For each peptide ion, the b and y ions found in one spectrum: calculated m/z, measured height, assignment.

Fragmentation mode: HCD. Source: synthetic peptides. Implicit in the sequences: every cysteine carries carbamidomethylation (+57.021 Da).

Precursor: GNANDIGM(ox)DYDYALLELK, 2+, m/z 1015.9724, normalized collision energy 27
[
147.113 : 8 [y1]
172.072 : 10 [b2]
243.109 : 9 [b3]
260.197 : 16 [y2]
357.152 : 6 [b4]
389.239 : 21 [y3]
472.179 : 14 [b5]
502.324 : 23 [y4]
585.263 : 18 [b6]
615.408 : 13 [y5]
686.445 : 10 [y6]
780.387 : 5 [y13++]
849.508 : 13 [y7]
894.922 : 7 [y15++]
930.440 : 2 [y16++]
964.535 : 13 [y8]
987.462 : 3 [y17++]
1127.598 : 14 [y9]
1242.625 : 21 [y10]
1389.661 : 15 [y11]
1416.537 : 4 [b13]
1446.682 : 100 [y12]
1529.621 : 3 [b14]
1559.766 : 21 [y13]
1642.705 : 3 [b15]
1674.793 : 10 [y14]
1788.836 : 4 [y15]
]

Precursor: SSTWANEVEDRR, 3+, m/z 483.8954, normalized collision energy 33
[
166.114 : 9 [y2++]
175.071 : 12 [b2]
175.119 : 20 [y1]
223.627 : 4 [y3++]
331.220 : 25 [y2]
337.683 : 7 [y5++]
402.204 : 4 [y6++]
446.247 : 3 [y3]
459.225 : 23 [y7++]
494.744 : 100 [y8++]
575.290 : 2 [y4]
587.784 : 82 [y9++]
638.307 : 56 [y10++]
674.358 : 2 [y5]
681.823 : 12 [y11++]
917.444 : 1 [y7]
988.481 : 1 [y8]
]

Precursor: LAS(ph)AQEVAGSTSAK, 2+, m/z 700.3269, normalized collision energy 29
[
147.113 : 15 [y1]
185.128 : 18 [b2]
218.150 : 12 [y2]
305.182 : 8 [y3]
352.127 : 10 [b3]
406.230 : 6 [y4]
493.262 : 9 [y5]
550.283 : 63 [y6]
621.320 : 100 [y7]
680.265 : 7 [b6]
720.389 : 74 [y8]
849.431 : 86 [y9]
977.490 : 52 [y10]
1048.527 : 12 [y11]
1215.525 : 14 [y12]
]

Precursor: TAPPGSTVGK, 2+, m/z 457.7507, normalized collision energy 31
[
147.113 : 3 [y1]
173.092 : 9 [b2]
204.134 : 5 [y2]
303.203 : 1 [y3]
323.182 : 23 [y7++]
371.708 : 100 [y8++]
424.219 : 2 [b5]
548.304 : 5 [y6]
645.357 : 43 [y7]
742.409 : 24 [y8]
]

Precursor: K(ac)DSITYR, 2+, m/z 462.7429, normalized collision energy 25
[
175.119 : 10 [y1]
286.140 : 45 [b2]
338.182 : 12 [y2]
373.172 : 17 [b3]
439.230 : 37 [y3]
486.256 : 5 [b4]
552.314 : 17 [y4]
639.346 : 100 [y5]
754.373 : 58 [y6]
]

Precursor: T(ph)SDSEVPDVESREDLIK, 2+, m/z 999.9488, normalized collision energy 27
[
147.113 : 16 [y1]
260.197 : 9 [y2]
373.281 : 17 [y3]
488.308 : 5 [y4]
650.841 : 26 [y11++]
700.375 : 17 [y12++]
808.412 : 48 [y14++]
860.484 : 9 [y7]
865.926 : 5 [y15++]
909.442 : 24 [y16++]
1088.595 : 13 [y9]
1300.674 : 100 [y11]
1399.743 : 7 [y12]
]

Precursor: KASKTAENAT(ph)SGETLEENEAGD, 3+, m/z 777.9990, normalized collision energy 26
[
134.045 : 40 [y1]
191.066 : 96 [y2]
200.139 : 18 [b2]
262.103 : 43 [y3]
391.146 : 10 [y4]
505.189 : 10 [y5]
541.748 : 14 [b10++]
585.264 : 8 [b11++]
634.231 : 9 [y6]
678.296 : 35 [b13++]
728.819 : 45 [b14++]
763.274 : 7 [y7]
785.361 : 47 [b15++]
849.883 : 74 [b16++]
914.404 : 69 [b17++]
971.425 : 56 [b18++]
1035.947 : 100 [b19++]
1071.465 : 45 [b20++]
1082.488 : 5 [b10]
1099.976 : 9 [b21++]
]

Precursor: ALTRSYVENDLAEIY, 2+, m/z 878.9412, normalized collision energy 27
[
182.081 : 24 [y1]
185.128 : 7 [b2]
286.176 : 3 [b3]
295.165 : 47 [y2]
424.208 : 4 [y3]
442.277 : 5 [b4]
460.745 : 1 [b8++]
495.245 : 3 [y4]
517.767 : 4 [b9++]
529.309 : 2 [b5]
575.280 : 100 [b10++]
631.822 : 54 [b11++]
667.341 : 48 [b12++]
692.373 : 11 [b6]
723.356 : 13 [y6]
731.862 : 30 [b13++]
736.357 : 2 [y12++]
788.404 : 3 [b14++]
791.441 : 33 [b7]
920.484 : 21 [b8]
1034.526 : 9 [b9]
1149.553 : 55 [b10]
1262.638 : 30 [b11]
1333.675 : 30 [b12]
1462.717 : 68 [b13]
]

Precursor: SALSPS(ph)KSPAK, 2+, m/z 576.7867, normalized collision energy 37
[
147.113 : 53 [y1]
159.076 : 97 [b2]
218.150 : 19 [y2]
272.160 : 82 [b3]
315.203 : 100 [y3]
359.193 : 27 [b4]
397.694 : 12 [y7++]
402.235 : 54 [y4]
441.210 : 17 [y8++]
497.752 : 4 [y9++]
530.330 : 43 [y5]
533.271 : 4 [y10++]
794.381 : 13 [y7]
838.371 : 8 [b8]
881.413 : 17 [y8]
994.497 : 7 [y9]
]

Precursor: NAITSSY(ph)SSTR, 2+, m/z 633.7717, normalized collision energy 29
[
175.119 : 1 [y1]
186.087 : 29 [b2]
299.171 : 31 [b3]
400.219 : 6 [b4]
434.166 : 2 [y7++]
450.231 : 3 [y4]
484.690 : 5 [y8++]
541.232 : 3 [y9++]
693.260 : 6 [y5]
780.292 : 13 [y6]
867.324 : 39 [y7]
968.372 : 100 [y8]
1081.456 : 21 [y9]
]

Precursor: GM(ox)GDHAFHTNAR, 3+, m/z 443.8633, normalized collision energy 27
[
175.119 : 5 [y1]
205.064 : 12 [b2]
231.127 : 1 [y4++]
246.156 : 3 [y2]
262.086 : 2 [b3]
299.656 : 15 [y5++]
360.199 : 15 [y3]
373.191 : 5 [y6++]
408.709 : 9 [y7++]
435.172 : 4 [b8++]
461.247 : 53 [y4]
477.239 : 38 [y8++]
534.752 : 8 [y9++]
563.263 : 100 [y10++]
585.209 : 2 [b6]
598.306 : 25 [y5]
732.277 : 3 [b7]
745.374 : 22 [y6]
816.411 : 13 [y7]
]

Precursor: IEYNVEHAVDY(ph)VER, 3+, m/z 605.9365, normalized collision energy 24
[
175.119 : 2 [y1]
243.134 : 24 [b2]
534.729 : 2 [y8++]
599.250 : 3 [y9++]
646.260 : 2 [y4]
648.785 : 5 [y10++]
705.806 : 14 [y11++]
761.287 : 3 [y5]
787.338 : 100 [y12++]
851.859 : 31 [y13++]
860.355 : 3 [y6]
931.392 : 2 [y7]
]